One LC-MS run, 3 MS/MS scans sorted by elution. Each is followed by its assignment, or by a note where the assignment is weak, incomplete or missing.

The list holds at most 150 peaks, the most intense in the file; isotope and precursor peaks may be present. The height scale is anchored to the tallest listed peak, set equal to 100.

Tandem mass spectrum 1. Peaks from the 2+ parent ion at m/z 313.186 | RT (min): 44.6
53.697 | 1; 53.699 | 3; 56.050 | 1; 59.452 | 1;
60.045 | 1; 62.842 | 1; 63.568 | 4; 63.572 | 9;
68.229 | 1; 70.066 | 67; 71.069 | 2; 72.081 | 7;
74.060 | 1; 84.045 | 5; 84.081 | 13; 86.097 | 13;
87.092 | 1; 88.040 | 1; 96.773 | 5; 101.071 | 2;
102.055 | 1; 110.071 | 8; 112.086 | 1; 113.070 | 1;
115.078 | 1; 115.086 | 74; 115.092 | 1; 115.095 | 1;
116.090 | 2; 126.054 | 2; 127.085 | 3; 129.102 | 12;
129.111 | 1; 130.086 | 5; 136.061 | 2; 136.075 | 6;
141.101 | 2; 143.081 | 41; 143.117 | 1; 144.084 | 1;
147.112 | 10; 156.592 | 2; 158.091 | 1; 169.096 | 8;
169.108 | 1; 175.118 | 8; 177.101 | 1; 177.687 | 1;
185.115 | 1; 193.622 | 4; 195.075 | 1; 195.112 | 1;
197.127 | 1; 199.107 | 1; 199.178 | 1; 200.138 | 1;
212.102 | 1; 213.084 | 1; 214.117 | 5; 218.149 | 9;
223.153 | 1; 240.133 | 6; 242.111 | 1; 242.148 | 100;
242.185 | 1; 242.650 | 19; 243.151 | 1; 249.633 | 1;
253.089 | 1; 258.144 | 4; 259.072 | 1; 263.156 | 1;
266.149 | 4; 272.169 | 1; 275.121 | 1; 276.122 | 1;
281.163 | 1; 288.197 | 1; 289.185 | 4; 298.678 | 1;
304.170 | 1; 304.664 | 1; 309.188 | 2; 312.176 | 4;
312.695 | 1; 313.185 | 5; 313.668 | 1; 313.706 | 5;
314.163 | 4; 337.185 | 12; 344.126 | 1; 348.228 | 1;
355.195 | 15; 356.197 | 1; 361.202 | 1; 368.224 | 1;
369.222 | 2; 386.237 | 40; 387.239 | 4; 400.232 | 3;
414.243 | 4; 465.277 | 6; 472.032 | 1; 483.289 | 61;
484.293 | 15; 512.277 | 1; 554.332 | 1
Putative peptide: AAPPAAK
Reliability: 0.99
Intensity explained: 74%
Labelled peaks:
m/z 242.15: y5++
m/z 115.09: a2+
m/z 70.07: immonium P
m/z 483.29: y5+
m/z 143.08: b2+
m/z 386.24: y4+
m/z 242.65: y5++ isotope
m/z 484.29: y5+ isotope
m/z 84.08: immonium K-NH3
m/z 129.10: y1-H2O+
m/z 337.19: b4+
m/z 147.11: y1+
m/z 218.15: y2+
m/z 169.10: int AP
m/z 240.13: b3+
m/z 130.09: y1-NH3+
m/z 313.19: precursor++
m/z 289.19: y3+
m/z 387.24: y4+ isotope
m/z 266.15: int APP
m/z 193.62: y4++
m/z 141.10: int AP-CO
m/z 71.07: immonium P isotope
m/z 116.09: a2+ isotope
m/z 309.19: a4+
m/z 554.33: y6+
m/z 200.14: y2-H2O+
m/z 144.08: b2+ isotope
m/z 195.11: int PP
m/z 243.15: y5++ 2nd isotope
m/z 368.22: y4-H2O+

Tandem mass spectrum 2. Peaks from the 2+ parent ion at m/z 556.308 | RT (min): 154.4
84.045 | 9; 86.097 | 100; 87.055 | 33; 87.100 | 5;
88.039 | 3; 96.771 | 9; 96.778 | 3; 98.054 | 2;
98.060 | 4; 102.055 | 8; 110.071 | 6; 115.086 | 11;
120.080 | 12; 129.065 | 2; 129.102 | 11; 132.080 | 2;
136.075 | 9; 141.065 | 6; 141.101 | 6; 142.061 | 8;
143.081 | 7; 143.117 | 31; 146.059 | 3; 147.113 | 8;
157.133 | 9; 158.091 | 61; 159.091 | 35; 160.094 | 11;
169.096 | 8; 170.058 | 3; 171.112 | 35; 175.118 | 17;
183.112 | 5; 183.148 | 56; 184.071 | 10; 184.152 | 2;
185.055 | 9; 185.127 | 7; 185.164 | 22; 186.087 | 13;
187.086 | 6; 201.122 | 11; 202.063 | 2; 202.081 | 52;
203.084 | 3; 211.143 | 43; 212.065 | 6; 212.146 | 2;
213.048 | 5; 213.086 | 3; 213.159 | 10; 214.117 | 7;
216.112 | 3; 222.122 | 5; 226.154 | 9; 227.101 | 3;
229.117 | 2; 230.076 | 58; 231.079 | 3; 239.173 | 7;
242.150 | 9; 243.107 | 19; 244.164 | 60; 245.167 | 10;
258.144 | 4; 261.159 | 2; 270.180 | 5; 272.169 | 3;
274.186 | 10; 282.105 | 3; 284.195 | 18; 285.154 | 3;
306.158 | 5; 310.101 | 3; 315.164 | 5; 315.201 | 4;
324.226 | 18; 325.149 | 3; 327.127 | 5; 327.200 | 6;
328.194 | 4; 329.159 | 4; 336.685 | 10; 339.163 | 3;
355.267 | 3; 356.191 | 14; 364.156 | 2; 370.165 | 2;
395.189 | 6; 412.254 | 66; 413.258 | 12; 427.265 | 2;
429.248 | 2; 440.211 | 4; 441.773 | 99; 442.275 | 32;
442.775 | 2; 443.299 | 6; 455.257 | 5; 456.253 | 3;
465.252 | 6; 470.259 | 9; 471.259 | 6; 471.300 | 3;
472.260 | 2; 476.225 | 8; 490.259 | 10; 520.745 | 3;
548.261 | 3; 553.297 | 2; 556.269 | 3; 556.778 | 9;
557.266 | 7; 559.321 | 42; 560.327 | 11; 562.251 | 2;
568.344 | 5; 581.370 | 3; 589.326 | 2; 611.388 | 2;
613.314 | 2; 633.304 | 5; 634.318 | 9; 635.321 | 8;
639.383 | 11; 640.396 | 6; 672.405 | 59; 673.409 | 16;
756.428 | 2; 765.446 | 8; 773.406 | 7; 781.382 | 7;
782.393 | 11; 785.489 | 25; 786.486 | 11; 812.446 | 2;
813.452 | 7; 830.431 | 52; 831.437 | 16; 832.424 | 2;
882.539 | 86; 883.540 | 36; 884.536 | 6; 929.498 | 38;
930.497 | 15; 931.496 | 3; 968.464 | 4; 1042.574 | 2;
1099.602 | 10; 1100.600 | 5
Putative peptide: [+57.0215]-GDPLLFPAPK
Reliability: 0.55
Other contenders: [+57.0215]-GDPILFPAPK - 0.20
Labelled peaks for the first candidate:
m/z 86.10: immonium L/I
m/z 441.77: y8++
m/z 882.54: y8+
m/z 412.25: y4+
m/z 244.16: y2+
m/z 672.41: y6+
m/z 230.08: b2+
m/z 183.15: int PL-CO
m/z 202.08: a2+
m/z 211.14: int PL
m/z 559.32: y5+
m/z 883.54: y8+ isotope
m/z 87.06: a1+
m/z 442.28: y8++ isotope
m/z 785.49: y7+
m/z 324.23: int PLL
m/z 673.41: y6+ isotope
m/z 120.08: immonium F
m/z 413.26: y4+ isotope
m/z 639.38: int PLLFPA
m/z 560.33: y5+ isotope
m/z 786.49: y7+ isotope
m/z 129.10: y1-H2O+
m/z 245.17: y2+ isotope
m/z 226.15: y2-H2O+
m/z 169.10: int PA
m/z 147.11: y1+
m/z 212.07: b2-H2O+
m/z 141.10: int PA-CO
m/z 884.54: y8+ 2nd isotope
m/z 327.13: b3+
m/z 87.10: immonium L/I isotope
m/z 568.34: int PLLFP
m/z 328.19: y6-NH3++
m/z 315.20: y3+
m/z 440.21: b4+
m/z 88.04: immonium D
m/z 203.08: a2+ isotope
m/z 231.08: b2+ isotope
m/z 213.09: int DP
m/z 553.30: b5+
m/z 184.15: int PL-CO isotope
m/z 261.16: int LF
m/z 442.78: y8++ 2nd isotope
m/z 212.15: int PL isotope
m/z 429.25: int LFPA

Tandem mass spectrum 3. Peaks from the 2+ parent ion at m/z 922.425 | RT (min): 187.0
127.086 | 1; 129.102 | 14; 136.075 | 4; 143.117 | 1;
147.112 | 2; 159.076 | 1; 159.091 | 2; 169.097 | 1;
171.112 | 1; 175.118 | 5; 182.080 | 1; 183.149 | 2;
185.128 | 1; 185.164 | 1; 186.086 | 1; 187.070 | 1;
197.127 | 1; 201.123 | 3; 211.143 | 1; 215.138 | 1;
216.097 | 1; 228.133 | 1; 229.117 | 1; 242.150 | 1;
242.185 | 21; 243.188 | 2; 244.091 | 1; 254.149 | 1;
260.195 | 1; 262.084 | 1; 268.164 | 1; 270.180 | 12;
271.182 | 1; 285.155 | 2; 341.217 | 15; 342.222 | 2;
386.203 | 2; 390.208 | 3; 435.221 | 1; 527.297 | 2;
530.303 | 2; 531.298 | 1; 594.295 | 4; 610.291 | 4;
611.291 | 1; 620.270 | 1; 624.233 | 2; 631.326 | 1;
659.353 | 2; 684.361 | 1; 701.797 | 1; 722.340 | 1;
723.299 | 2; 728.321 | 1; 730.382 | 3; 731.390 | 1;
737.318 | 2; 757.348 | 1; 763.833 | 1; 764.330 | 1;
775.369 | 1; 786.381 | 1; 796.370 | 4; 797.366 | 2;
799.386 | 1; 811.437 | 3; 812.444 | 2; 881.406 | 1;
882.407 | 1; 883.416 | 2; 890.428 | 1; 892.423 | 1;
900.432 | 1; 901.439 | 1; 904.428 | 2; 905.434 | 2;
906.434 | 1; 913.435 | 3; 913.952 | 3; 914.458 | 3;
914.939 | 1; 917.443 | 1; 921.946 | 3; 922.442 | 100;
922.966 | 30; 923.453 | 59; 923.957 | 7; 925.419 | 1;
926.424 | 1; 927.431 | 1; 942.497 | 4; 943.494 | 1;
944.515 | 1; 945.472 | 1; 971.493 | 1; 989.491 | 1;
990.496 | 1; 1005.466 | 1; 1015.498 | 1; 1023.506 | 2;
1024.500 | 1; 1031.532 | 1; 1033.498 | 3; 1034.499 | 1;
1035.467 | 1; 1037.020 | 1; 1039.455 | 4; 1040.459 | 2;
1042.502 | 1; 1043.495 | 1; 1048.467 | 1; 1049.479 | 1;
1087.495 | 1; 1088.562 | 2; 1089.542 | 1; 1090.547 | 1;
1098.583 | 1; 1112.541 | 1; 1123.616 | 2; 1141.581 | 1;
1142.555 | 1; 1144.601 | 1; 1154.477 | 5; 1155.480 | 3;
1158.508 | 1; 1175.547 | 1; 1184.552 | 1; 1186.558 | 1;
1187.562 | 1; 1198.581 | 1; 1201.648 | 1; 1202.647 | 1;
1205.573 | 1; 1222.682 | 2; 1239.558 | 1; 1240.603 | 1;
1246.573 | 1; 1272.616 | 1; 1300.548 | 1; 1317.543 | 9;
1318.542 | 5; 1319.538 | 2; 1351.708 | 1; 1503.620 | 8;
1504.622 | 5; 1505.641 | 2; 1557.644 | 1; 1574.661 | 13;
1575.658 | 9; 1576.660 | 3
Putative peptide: [+57.0215]-VIAWYDNEWGYSQR
Reliability: 0.70
Labelled peaks:
m/z 242.19: a2+
m/z 341.22: b3+
m/z 129.10: a1+
m/z 1574.66: y12+
m/z 270.18: b2+
m/z 1575.66: y12+ isotope
m/z 1317.54: y10+
m/z 1503.62: y11+
m/z 1154.48: y9+
m/z 175.12: y1+
m/z 1504.62: y11+ isotope
m/z 1318.54: y10+ isotope
m/z 796.37: y6+
m/z 136.08: immonium Y
m/z 610.29: y5+
m/z 1039.46: y8+
m/z 390.21: y3+
m/z 1576.66: y12+ 2nd isotope
m/z 1155.48: y9+ isotope
m/z 527.30: b4+
m/z 159.09: immonium W
m/z 243.19: a2+ isotope
m/z 797.37: y6+ isotope
m/z 1040.46: y8+ isotope
m/z 1319.54: y10+ 2nd isotope
m/z 342.22: b3+ isotope
m/z 244.09: int NE
m/z 925.42: y7+
m/z 611.29: y5+ isotope
m/z 185.13: int IA
m/z 271.18: b2+ isotope
m/z 1049.48: b8+ isotope
m/z 1557.64: y12-NH3+
m/z 216.10: int SQ
m/z 927.43: y7+ 2nd isotope
m/z 1048.47: b8+
m/z 926.42: y7+ isotope

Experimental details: The study examines how naturally resistant marine Synechococcus cyanobacteria resist infection by specialist and generalist cyanophages, and whether resistance acts outside the cell (blocking entry) or inside it (arrest during infection). Proteomics was run on cyanobacterial cultures infected with cyanophages, plus an uninfected culture. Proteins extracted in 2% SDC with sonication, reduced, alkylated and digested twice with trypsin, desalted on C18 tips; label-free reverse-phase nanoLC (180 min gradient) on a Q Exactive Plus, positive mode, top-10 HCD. Sample details: organism: Synechococcus; treatment: cyanophage infection. Protein digestion was performed with trypsin. Fragmentation mode: HCD.